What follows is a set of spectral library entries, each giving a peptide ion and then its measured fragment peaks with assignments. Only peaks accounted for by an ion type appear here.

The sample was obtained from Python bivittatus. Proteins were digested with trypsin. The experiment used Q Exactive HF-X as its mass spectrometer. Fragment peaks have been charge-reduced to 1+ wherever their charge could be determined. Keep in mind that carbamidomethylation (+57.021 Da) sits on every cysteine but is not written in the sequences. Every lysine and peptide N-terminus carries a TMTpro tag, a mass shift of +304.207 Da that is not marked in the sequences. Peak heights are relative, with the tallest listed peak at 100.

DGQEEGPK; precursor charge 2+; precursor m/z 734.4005
305.214,7 <cleaved tag>
420.241,12 <b1>
451.320,3 <y1>
477.261,2 <b2>
548.373,9 <y2>
577.327,1 <a3>
605.321,5 <b3>
605.394,17 <y3>
716.429,2 <y4-H2O>
725.395,3 <parent-H2O²⁺>
835.414,2 <a5>
863.407,12 <b5>
863.478,3 <y5>
920.428,7 <b6>
1048.559,8 <y7>
1467.792,100 <parent>
Confidence: very high, 99%